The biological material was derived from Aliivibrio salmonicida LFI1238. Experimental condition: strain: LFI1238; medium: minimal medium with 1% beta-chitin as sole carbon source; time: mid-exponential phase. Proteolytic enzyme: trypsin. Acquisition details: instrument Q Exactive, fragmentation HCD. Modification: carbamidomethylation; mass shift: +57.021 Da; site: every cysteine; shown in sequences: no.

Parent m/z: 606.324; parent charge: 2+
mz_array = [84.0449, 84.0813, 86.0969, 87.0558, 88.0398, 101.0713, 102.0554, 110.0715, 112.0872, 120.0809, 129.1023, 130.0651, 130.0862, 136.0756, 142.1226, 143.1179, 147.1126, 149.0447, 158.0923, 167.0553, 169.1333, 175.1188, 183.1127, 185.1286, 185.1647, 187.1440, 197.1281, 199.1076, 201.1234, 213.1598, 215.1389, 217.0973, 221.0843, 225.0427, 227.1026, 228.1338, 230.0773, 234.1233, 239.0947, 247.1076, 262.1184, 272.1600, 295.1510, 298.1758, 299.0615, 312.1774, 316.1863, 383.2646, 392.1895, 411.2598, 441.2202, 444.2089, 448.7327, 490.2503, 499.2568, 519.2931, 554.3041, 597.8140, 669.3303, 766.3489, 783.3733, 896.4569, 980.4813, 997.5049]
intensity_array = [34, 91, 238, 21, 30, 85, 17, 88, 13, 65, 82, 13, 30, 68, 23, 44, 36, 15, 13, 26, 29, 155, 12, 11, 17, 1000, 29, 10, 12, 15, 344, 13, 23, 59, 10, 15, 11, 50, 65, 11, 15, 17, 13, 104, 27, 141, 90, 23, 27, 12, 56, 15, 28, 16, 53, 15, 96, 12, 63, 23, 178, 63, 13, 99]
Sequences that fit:
1. TLTLNDIEHR (99%)
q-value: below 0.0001 | From protein: Exported protein (VSAL_I0373, B6ELJ6) | Organism: Aliivibrio salmonicida | Residues whose order the peaks leave open: T1-L2
Peak assignments: 175.12 y1+ | 312.18 y2+ | 441.22 y3+ | 554.30 y4+ | 669.33 y5+ | 783.37 y6+ | 392.19 y6++ | 896.46 y7+ | 448.73 y7++ | 997.50 y8+ | 499.26 y8++ | 215.14 b2+ | 316.19 b3+ | 158.09 y1-NH3+ | 295.15 y2-NH3+ | 766.35 y6-NH3+ | 980.48 y8-NH3+ | 490.25 y8-H2O++ | 197.13 b2-H2O+ | 298.18 b3-H2O+ | 411.26 b4-H2O+ | 187.14 a2+ | 597.81 precursor-NH3++ | 228.13 int. LN | 230.08 int. ND | 444.21 int. TLND | 84.04 imm E-H2O | 86.10 imm L/I | 87.06 imm N | 88.04 imm D | 102.06 imm E | 110.07 imm H | 112.09 imm R-NH3